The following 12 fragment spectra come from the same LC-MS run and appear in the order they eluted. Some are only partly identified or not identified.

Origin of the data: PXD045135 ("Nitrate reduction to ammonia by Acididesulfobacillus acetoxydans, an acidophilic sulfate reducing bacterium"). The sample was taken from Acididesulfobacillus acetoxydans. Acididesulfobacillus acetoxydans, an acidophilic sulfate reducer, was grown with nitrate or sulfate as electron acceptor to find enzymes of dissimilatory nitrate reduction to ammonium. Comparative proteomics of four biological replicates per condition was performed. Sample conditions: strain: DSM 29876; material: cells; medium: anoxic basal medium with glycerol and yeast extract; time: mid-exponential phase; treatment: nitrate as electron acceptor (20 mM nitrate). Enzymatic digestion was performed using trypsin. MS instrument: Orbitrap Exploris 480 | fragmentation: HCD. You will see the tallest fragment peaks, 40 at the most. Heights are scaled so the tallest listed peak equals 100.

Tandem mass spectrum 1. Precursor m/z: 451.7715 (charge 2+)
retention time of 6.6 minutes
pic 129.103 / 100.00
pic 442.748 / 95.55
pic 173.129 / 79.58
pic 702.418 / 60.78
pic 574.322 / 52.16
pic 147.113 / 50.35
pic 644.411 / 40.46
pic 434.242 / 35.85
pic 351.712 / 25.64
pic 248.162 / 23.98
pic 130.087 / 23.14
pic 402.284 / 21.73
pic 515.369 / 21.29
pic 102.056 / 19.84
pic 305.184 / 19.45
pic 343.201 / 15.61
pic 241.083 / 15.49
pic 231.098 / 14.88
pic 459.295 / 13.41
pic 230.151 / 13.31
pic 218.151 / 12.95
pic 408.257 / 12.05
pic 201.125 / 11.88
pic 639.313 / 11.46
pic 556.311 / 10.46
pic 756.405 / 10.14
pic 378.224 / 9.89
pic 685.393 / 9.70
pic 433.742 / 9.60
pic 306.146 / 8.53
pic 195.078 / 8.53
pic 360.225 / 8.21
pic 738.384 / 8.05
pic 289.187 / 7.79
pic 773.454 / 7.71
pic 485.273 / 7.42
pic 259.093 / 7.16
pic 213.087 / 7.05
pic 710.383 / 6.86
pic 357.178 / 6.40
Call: SLKDVAAAK
Certainty: 0.99
Calculated mass: 901.5233 Da; Matched intensity: 56%; Protein's organism: Acididesulfobacillus acetoxydans; Neutral mass: 901.528 Da
What each peak is: 147.113: y1 | 218.151: y2 | 289.187: y3 | 360.225: y4 | 459.295: y5 | 230.151: y5^2 | 574.322: y6 | 702.418: y7 | 351.712: y7^2 | 408.257: y8^2 | 201.125: b2 | 685.393: b7 | 343.201: b7^2 | 129.103: y1-H2O | 130.087: y1-NH3 | 556.311: y6-H2O | 173.129: a2 | 357.178: internal-DVAA

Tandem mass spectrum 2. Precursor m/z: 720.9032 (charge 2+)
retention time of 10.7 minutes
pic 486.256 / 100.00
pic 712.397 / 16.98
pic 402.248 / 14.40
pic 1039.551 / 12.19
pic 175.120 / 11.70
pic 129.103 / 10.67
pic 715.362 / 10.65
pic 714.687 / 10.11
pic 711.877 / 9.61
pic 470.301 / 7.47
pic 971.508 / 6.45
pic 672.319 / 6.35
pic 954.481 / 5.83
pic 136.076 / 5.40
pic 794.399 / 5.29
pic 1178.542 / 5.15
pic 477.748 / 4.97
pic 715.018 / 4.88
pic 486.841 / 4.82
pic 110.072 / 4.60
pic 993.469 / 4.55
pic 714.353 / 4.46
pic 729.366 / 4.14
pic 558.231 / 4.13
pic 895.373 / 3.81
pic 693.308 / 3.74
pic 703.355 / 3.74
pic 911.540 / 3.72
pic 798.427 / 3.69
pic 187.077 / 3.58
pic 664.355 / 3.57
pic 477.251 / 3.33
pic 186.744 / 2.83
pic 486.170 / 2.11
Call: IKLDPSRNDNLR
Certainty: 0.90
Calculated mass: 1439.7845 Da; Matched intensity: 60%; Protein's organism: Acididesulfobacillus acetoxydans; Neutral mass: 1439.792 Da
What each peak is: 175.120: y1 | 402.248: y3 | 971.508: y8 | 486.256: y8^2 | 664.355: y11^2 | 470.301: b4 | 1039.551: b9 | 954.481: y8-NH3 | 477.251: y8-H2O^2 | 477.748: y8-NH3^2 | 712.397: precursor-NH3^2

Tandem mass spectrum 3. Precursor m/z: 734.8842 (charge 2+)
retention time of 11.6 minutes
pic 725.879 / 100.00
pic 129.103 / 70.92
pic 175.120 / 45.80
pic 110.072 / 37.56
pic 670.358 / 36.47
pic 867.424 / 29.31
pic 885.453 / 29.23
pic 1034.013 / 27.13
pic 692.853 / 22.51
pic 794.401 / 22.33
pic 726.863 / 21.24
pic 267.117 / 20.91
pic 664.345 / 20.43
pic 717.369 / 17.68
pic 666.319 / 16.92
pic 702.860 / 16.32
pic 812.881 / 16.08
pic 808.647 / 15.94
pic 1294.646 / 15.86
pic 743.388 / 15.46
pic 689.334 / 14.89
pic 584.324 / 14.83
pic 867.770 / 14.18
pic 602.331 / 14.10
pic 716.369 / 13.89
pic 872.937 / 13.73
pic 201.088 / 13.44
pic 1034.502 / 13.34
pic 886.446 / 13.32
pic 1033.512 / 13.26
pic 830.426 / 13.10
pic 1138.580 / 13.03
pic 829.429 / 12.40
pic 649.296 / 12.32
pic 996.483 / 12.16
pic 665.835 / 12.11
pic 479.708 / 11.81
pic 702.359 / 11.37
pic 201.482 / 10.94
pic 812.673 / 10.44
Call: EALGGRGPEENALR
Certainty: 0.90
Calculated mass: 1467.7430 Da; Matched intensity: 38%; Protein's organism: Acididesulfobacillus acetoxydans; Neutral mass: 1467.754 Da
What each peak is: 175.120: y1 | 602.331: y5 | 885.453: y8 | 670.358: y13^2 | 201.088: b2 | 584.324: b6 | 867.424: b9 | 996.483: b10 | 1294.646: b13 | 1138.580: y11-NH3 | 725.879: precursor-H2O^2

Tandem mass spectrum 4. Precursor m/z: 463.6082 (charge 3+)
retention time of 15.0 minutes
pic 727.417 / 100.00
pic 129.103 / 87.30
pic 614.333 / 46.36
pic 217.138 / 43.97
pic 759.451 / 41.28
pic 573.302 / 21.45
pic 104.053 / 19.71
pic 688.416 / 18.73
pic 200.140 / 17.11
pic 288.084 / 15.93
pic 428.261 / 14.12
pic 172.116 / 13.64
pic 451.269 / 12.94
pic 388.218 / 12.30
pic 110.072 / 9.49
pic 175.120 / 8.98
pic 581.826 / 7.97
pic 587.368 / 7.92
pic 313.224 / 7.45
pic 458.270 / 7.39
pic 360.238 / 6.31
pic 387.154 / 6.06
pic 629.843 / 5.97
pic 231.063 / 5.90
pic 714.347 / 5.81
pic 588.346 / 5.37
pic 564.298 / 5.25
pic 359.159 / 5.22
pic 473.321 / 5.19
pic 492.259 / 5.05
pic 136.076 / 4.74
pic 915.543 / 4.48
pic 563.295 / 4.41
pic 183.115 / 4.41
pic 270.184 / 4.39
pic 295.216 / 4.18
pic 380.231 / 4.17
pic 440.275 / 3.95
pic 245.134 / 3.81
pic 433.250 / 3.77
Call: LLHLEETLHKR
Certainty: 0.90
Calculated mass: 1387.7936 Da; Matched intensity: 12%; Protein's organism: Acididesulfobacillus acetoxydans; Neutral mass: 1387.803 Da
What each peak is: 175.120: y1 | 440.275: y3 | 581.826: y9^2 | 388.218: y9^3 | 573.302: y9-NH3^2 | 629.843: y10-NH3^2 | 588.346: b5-H2O | 110.072: immonium H
Further peaks fit a co-eluting peptide: AKLYYLR, 2+, precursor 463.78. Ions: 200.140: b2 | 313.224: b3 | 451.269: y3 | 614.333: y4 | 727.417: y5

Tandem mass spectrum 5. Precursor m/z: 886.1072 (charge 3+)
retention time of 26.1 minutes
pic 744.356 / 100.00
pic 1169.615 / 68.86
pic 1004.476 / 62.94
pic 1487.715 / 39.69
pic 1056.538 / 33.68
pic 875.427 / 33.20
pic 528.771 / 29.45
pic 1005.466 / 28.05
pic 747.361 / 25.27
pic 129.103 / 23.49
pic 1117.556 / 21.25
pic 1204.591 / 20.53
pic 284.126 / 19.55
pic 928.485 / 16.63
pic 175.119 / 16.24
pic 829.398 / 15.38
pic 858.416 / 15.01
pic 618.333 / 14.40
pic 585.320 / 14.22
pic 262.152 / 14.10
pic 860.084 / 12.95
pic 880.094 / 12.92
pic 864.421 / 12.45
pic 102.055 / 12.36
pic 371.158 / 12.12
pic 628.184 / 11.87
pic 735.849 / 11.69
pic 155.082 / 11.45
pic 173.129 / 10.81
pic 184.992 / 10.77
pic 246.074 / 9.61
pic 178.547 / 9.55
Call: VKDAHMFVGALPGESIEQEENISR
Certainty: 0.90
Calculated mass: 2655.2963 Da; Matched intensity: 83%; Protein's organism: Acididesulfobacillus acetoxydans; Neutral mass: 2655.300 Da
What each peak is: 175.119: y1 | 262.152: y2 | 618.333: y5 | 747.361: y6 | 875.427: y7 | 1004.476: y8 | 1117.556: y9 | 1204.591: y10 | 1487.715: y13 | 744.356: y13^2 | 829.398: b7 | 928.485: b8 | 1056.538: b10 | 528.771: b10^2 | 1169.615: b11 | 585.320: b11^2 | 858.416: y7-NH3 | 735.849: y13-NH3^2 | 880.094: precursor-H2O^3 | 155.082: internal-PG | 284.126: internal-PGE | 371.158: internal-PGES | 102.055: immonium E

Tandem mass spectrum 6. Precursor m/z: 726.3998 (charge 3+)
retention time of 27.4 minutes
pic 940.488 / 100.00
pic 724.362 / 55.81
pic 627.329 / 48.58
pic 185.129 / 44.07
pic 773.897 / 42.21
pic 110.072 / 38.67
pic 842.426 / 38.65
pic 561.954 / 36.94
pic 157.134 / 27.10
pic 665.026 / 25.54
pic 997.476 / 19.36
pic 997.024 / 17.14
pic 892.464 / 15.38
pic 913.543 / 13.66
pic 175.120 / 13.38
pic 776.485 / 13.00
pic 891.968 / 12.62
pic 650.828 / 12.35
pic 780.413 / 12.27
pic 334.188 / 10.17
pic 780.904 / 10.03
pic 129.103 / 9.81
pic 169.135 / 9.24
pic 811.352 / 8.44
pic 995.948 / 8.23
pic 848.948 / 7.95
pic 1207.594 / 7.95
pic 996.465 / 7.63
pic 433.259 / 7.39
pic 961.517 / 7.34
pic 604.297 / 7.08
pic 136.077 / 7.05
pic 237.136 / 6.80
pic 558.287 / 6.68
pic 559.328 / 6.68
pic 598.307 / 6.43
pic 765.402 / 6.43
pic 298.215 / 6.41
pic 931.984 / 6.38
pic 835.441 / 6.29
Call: AILPVHVFGQPVNMDEVRR
Certainty: 0.99
Calculated mass: 2176.1575 Da; Matched intensity: 72%; Protein's organism: Acididesulfobacillus acetoxydans; Neutral mass: 2176.178 Da
What each peak is: 175.120: y1 | 559.328: y4 | 558.287: y9^2 | 650.828: y11^2 | 724.362: y12^2 | 773.897: y13^2 | 842.426: y14^2 | 891.968: y15^2 | 940.488: y16^2 | 627.329: y16^3 | 997.024: y17^2 | 665.026: y17^3 | 185.129: b2 | 298.215: b3 | 157.134: a2 | 237.136: internal-VH | 334.188: internal-PVH | 433.259: internal-PVHV | 110.072: immonium H | 892.464: y15^2 iso1

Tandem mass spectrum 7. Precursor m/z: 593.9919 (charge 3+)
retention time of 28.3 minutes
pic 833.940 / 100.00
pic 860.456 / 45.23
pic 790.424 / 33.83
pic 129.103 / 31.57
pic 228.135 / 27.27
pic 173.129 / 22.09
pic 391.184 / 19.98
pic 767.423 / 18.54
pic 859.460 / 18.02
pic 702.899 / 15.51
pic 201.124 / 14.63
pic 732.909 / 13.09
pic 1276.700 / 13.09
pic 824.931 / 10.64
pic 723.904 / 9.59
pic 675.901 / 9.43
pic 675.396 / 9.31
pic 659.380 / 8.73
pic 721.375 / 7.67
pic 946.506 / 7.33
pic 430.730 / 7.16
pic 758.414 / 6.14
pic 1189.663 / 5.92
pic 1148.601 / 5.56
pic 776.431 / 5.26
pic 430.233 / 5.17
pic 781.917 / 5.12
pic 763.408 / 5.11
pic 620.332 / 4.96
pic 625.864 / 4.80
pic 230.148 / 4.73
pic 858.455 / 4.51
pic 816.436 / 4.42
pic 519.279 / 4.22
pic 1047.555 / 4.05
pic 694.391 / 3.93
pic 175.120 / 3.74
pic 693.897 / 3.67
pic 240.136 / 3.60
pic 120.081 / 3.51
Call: ISDDVLRFLTTKKED
Certainty: 0.99
Calculated mass: 1778.9414 Da; Matched intensity: 53%; Protein's organism: Acididesulfobacillus acetoxydans; Neutral mass: 1778.954 Da
What each peak is: 391.184: y3 | 519.279: y4 | 620.332: y5 | 721.375: y6 | 625.864: y10^2 | 675.396: y11^2 | 732.909: y12^2 | 790.424: y13^2 | 833.940: y14^2 | 201.124: b2 | 946.506: b8 | 723.904: y12-H2O^2 | 781.917: y13-NH3^2 | 824.931: y14-H2O^2 | 173.129: a2 | 120.081: immonium F | 675.901: y11^2 iso1

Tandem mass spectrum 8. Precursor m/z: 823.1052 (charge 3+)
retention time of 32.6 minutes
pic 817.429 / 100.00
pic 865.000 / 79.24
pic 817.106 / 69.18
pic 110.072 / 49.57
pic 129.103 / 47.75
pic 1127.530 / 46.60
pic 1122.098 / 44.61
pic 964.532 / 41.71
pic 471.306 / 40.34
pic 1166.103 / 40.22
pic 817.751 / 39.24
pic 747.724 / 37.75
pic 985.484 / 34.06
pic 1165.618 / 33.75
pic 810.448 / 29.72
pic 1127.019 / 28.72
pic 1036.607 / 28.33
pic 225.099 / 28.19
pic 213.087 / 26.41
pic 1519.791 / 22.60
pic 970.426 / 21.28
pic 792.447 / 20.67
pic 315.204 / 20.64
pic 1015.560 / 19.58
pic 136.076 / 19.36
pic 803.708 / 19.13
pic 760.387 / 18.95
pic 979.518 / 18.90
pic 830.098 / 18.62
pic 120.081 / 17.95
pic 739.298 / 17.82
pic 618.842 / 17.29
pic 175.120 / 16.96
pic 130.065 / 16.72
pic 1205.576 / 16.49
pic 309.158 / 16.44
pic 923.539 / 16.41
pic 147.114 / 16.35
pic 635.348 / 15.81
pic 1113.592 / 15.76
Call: HSGDLNDPESVVSKLLNRYPAR
Certainty: 0.60
Alternatives: something unlisted [0.40]
Neutral mass: 2466.294 Da
What each peak is: 175.120: y1 | 865.000: y15^2 | 979.518: y17^2 | 1122.098: y20^2 | 1165.618: y21^2 | 225.099: b2 | 739.298: b7 | 1113.592: y20-NH3^2 | 817.106: precursor-H2O^3 | 817.429: precursor-NH3^3 | 213.087: internal-DP | 315.204: internal-VSK | 110.072: immonium H | 136.076: immonium Y

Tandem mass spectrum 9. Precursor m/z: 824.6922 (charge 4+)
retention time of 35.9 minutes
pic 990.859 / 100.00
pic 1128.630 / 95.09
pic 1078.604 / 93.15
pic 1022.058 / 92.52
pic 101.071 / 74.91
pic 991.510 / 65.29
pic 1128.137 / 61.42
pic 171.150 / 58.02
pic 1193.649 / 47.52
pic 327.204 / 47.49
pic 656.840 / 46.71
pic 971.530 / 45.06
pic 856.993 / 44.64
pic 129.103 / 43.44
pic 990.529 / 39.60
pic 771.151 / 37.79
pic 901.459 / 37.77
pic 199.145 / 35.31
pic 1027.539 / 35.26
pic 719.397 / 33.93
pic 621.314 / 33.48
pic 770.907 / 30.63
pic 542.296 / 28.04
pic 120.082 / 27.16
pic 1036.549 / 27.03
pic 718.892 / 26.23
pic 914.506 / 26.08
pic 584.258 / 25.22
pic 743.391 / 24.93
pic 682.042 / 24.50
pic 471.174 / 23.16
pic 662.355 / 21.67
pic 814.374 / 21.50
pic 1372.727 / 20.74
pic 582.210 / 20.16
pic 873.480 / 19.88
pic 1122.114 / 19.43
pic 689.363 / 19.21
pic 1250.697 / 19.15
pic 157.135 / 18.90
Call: VVQPEDELMVITNDGLITRQEVAGISKQGR
Certainty: 0.90
Calculated mass: 3294.7242 Da; Matched intensity: 61%; Protein's organism: Acididesulfobacillus acetoxydans; Neutral mass: 3294.740 Da
What each peak is: 856.993: y16^2 | 914.506: y17^2 | 971.530: y18^2 | 1022.058: y19^2 | 1078.604: y20^2 | 719.397: y20^3 | 1128.137: y21^2 | 1193.649: y22^2 | 990.529: y27^3 | 199.145: b2 | 327.204: b3 | 1027.539: y10-NH3 | 171.150: a2 | 471.174: internal-PEDE | 584.258: internal-PEDEL | 101.071: immonium Q | 990.859: y27^3 iso1 | 1128.630: y21^2 iso1
Further peaks fit a co-eluting peptide: MVKDVHRDLQTIYALFPSGPGK, 3+, precursor 824.78. Ions: 542.296: y6 | 689.363: y7 | 873.480: y9 | 1036.549: y10

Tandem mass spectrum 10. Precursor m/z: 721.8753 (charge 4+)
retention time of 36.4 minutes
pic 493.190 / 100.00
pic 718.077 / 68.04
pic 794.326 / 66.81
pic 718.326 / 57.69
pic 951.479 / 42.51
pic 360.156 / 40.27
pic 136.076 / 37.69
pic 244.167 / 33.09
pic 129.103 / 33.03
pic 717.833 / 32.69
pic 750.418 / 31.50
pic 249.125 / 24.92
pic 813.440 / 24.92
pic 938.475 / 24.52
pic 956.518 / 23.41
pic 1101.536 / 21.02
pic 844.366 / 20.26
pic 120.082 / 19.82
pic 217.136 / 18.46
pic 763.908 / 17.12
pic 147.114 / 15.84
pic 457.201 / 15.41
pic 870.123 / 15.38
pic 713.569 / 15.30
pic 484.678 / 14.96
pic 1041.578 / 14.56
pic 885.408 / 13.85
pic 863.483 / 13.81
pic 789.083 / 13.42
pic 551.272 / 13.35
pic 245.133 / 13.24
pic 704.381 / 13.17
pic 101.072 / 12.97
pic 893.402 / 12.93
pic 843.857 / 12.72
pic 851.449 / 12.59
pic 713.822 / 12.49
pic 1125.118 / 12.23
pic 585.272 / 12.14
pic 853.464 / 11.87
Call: EFPFDPAGIDAVVLTHAHTDHSGLIPK
Certainty: 0.60
Alternatives: something unlisted [0.40]
Neutral mass: 2883.472 Da
What each peak is: 147.114: y1 | 244.167: y2 | 763.908: y14^2 | 813.440: y15^2 | 1125.118: y22^2 | 750.418: y22^3 | 870.123: y25^3 | 129.103: y1-H2O | 249.125: a2 | 120.082: immonium F

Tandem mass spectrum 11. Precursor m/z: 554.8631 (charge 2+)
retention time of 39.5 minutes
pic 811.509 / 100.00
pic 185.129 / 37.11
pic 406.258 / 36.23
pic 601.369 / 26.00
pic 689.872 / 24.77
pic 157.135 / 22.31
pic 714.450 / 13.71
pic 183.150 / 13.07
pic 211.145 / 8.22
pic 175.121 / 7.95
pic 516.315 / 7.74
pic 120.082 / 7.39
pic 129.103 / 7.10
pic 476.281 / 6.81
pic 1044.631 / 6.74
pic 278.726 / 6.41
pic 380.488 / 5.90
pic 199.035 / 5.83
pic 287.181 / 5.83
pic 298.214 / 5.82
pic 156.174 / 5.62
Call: ALLPILDVVR
Certainty: 0.99
Calculated mass: 1107.7016 Da; Matched intensity: 75%; Protein's organism: Acididesulfobacillus acetoxydans; Neutral mass: 1107.712 Da
What each peak is: 175.121: y1 | 601.369: y5 | 714.450: y6 | 811.509: y7 | 406.258: y7^2 | 185.129: b2 | 298.214: b3 | 157.135: a2 | 183.150: internal-LP-CO | 211.145: internal-LP

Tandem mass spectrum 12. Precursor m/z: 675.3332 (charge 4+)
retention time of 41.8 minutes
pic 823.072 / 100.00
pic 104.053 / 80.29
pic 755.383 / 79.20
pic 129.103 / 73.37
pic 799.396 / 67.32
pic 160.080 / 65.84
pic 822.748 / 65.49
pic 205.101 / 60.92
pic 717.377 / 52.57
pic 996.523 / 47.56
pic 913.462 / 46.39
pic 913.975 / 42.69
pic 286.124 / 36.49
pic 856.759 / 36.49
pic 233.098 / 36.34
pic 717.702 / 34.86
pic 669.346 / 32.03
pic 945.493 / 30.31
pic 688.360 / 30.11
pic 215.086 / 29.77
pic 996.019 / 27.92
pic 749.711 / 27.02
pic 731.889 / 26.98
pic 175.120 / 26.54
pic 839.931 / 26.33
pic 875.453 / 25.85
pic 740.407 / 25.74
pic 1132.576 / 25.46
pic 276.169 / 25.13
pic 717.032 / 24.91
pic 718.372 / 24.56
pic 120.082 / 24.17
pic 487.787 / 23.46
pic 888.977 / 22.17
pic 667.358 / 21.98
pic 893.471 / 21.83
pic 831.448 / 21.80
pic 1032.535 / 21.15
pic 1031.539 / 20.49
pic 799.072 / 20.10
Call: MTAMDSATNNAKEMIDRLTLAMNR
Certainty: 0.90
Calculated mass: 2697.2707 Da; Matched intensity: 48%; Protein's organism: Acididesulfobacillus acetoxydans; Neutral mass: 2697.304 Da
What each peak is: 175.120: y1 | 487.787: y8^2 | 667.358: y11^2 | 731.889: y12^2 | 831.448: y14^2 | 945.493: y16^2 | 996.019: y17^2 | 1031.539: y18^2 | 717.032: y19^3 | 1132.576: y20^2 | 755.383: y20^3 | 799.072: y21^3 | 822.748: y22^3 | 233.098: b2 | 688.360: y6-NH3 | 215.086: b2-H2O | 286.124: b3-H2O | 205.101: a2 | 104.053: immonium M | 996.523: y17^2 iso1